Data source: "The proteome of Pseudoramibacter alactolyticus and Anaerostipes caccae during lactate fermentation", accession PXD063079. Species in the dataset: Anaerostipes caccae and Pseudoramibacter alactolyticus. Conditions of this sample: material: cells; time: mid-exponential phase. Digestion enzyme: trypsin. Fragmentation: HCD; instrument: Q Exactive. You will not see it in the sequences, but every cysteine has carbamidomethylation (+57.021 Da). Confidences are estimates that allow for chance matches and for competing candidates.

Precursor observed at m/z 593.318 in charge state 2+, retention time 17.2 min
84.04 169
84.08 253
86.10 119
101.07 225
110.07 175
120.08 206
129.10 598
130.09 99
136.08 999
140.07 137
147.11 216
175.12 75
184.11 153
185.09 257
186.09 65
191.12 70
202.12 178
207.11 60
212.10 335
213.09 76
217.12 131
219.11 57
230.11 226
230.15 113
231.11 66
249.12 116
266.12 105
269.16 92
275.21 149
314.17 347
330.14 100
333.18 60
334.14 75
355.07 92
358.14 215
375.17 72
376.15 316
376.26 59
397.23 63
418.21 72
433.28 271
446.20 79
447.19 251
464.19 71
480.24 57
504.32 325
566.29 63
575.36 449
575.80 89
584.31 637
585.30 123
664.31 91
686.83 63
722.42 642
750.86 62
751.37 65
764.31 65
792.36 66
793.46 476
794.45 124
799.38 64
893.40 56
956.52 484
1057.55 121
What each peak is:
| m/z | ion |
|---|---|
| 84.04 | imm(Q-NH3) |
| 84.08 | imm(K-NH3) |
| 101.07 | a1 |
| 120.08 | imm(F) |
| 129.10 | y1-H2O |
| 130.09 | y1-NH3 |
| 136.08 | imm(Y) |
| 147.11 | y1 |
| 191.12 | int. AF-CO |
| 202.12 | a2 |
| 212.10 | b2-H2O |
| 213.09 | b2-NH3 |
| 219.11 | int. AF |
| 230.11 | b2 |
| 230.15 | int. TK |
| 275.21 | y2 |
| 375.17 | b3-H2O |
| 376.15 | b3-NH3 |
| 376.26 | y3 |
| 397.23 | y8(2+) |
| 433.28 | y4 |
| 446.20 | b4-H2O |
| 447.19 | b4-NH3 |
| 504.32 | y5 |
| 584.31 | prec-H2O(2+) |
| 664.31 | b6-H2O |
| 722.42 | y7 |
| 793.46 | y8 |
| 956.52 | y9 |
Top candidate: QTYAFAAGTKK - very strong, 99%
Formula: C54H84N14O16; Monoisotopic mass: 1184.6190 Da; Share of listed intensity explained: 66%; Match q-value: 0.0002; Protein match: Butyryl-CoA:acetate CoA-transferase (ANACAC_01149, B0MC58)